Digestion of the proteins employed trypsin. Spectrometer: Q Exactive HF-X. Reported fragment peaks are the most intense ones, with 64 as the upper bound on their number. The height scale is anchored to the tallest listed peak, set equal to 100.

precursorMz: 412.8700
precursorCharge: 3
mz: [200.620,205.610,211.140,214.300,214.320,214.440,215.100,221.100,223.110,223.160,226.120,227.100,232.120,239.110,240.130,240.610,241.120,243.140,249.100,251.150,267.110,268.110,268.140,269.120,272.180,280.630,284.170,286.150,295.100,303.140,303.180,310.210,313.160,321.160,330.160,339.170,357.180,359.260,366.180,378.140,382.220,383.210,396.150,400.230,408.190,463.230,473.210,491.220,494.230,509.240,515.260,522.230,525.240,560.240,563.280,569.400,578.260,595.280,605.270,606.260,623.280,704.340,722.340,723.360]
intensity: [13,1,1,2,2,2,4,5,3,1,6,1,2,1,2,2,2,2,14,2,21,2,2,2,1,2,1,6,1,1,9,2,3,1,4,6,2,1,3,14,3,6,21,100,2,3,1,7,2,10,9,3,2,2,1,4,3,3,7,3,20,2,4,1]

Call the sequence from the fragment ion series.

For precursor m/z 412.8700 and charge 3+: neutral mass 1235.588 Da.

Start at 19.018 (water plus a proton) and follow the y series from the C-terminus:
y2 303.180: +284.162 = a mass that would fit Q + R
y3 400.230: +97.050 = P
y4 515.260: +115.030 = D
Remaining mass between the last y ion and MH+: 721.34 = an unresolved gap

Stepping through the b ions from the N-terminus, beginning from a proton (1.007):
b2 267.110: +266.103 = a mass that would fit E + H
b3 396.150: +129.040 = E
b4 509.240: +113.090 = L/I
b5 623.280: +114.040 = N
b6 722.340: +99.060 = V

These steps get as far as <gap 266.103>ELNVDP<gap 284.162>, leaving the gaps open. Mass does not tell L from I, so L stands for either.

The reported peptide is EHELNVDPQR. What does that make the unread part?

266.103 Da is EH, whose residues add up to 266.102.
284.162 Da is QR, whose residues add up to 284.160.
Total: 1235.589 Da calculated, 1235.588 Da from the precursor.

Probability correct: 99%
Annotation: 200.620 [y3^2+], 226.120 [int(PQ)], 239.110 [a2], 249.100 [b2-18], 267.110 [b2], 286.150 [y2-17], 303.140 [b5-18^2+], 303.180 [y2], 339.170 [int(ELN-18)], 357.180 [int(ELN)], 378.140 [b3-18], 382.220 [y3-18], 383.210 [y3-17], 396.150 [b3], 400.230 [y3], 491.220 [b4-18], 509.240 [b4], 515.260 [y4], 605.270 [b5-18], 606.260 [b5-17], 623.280 [b5], 704.340 [b6-18], 722.340 [b6]